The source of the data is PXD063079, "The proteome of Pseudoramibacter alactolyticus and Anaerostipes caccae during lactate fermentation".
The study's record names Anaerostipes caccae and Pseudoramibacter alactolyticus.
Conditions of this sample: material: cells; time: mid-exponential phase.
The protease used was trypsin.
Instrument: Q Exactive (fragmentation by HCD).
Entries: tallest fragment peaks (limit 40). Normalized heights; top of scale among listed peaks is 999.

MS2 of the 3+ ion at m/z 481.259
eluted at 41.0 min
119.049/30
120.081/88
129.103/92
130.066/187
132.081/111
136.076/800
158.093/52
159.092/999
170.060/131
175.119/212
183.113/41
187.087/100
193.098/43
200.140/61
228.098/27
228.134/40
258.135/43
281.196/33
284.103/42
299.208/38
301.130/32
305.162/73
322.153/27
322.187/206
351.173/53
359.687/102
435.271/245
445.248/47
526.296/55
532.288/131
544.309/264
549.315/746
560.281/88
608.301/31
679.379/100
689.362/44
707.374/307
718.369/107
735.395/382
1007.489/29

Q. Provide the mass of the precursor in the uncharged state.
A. By the relation M = (m/z − 1.00728) × 3, M is 1440.755 Da.

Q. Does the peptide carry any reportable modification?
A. The answer is no.

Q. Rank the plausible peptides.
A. KAVTSGYWNLFR
P(correct): 99%

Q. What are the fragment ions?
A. {"120.081": "F immonium", "136.076": "Y immonium", "158.093": "y1-NH3", "159.092": "W immonium", "175.119": "y1", "183.113": "b2-NH3", "200.140": "b2", "228.134": "int(NL)", "281.196": "b3-H2O", "299.208": "b3", "301.130": "int(WN)", "305.162": "y2-NH3", "322.187": "y2", "359.687": "y5-NH3^2", "435.271": "y3", "526.296": "b6-H2O", "532.288": "y4-NH3", "544.309": "b6", "549.315": "y4", "679.379": "a7", "689.362": "b7-H2O", "707.374": "b7", "718.369": "y5-NH3", "735.395": "y5", "1007.489": "b9"}

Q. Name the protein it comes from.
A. Pyruvate:ferredoxin oxidoreductase (nifJ, B0MBA7, Anaerostipes caccae), residues 1094 to 1105.

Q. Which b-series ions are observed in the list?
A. b2, b3, b6, b7 and b9.

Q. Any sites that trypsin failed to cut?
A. The number of missed sites is 1: after K1.